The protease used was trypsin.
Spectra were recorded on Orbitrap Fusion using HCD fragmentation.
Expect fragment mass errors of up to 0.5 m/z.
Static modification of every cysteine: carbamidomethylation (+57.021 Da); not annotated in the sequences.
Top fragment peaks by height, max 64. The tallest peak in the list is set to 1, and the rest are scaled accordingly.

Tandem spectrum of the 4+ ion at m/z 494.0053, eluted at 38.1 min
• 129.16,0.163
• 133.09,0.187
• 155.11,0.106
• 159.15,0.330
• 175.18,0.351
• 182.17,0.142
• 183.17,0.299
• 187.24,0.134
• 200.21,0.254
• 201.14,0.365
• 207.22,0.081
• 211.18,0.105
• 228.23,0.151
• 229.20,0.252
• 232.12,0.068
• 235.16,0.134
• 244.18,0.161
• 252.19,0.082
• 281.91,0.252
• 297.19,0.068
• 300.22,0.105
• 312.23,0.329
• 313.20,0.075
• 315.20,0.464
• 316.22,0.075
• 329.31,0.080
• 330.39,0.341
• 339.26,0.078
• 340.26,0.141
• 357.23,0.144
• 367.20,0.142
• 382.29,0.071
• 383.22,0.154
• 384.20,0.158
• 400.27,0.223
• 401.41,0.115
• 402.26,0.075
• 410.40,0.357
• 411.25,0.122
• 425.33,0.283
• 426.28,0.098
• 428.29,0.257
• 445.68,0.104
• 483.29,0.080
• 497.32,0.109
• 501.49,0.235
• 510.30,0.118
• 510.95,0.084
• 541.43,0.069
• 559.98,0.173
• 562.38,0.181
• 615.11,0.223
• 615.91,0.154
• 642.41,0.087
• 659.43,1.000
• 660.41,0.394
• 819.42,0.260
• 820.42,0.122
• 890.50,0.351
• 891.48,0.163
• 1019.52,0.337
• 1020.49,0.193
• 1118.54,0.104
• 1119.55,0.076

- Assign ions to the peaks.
  659.43	y5
315.20	b4
660.41	y5 M+1
175.18	y1
890.50	y7
330.39	y5++
1019.52	y8
312.23	y2
425.33	y3
819.42	y6
428.29	b5
200.21	b3
281.91	y4++
400.27	a5
1020.49	y8 M+1
562.38	y4
559.98	y9++
129.16	b2
891.48	y7 M+1
182.17	b3-H2O
820.42	y6 M+1
1118.54	y9
426.28	y3 M+1
642.41	y5-NH3
1119.55	y9 M+1
541.43	b6
297.19	b4-H2O

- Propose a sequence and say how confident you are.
  1. AGADIISVQVEACPHLHR (very high)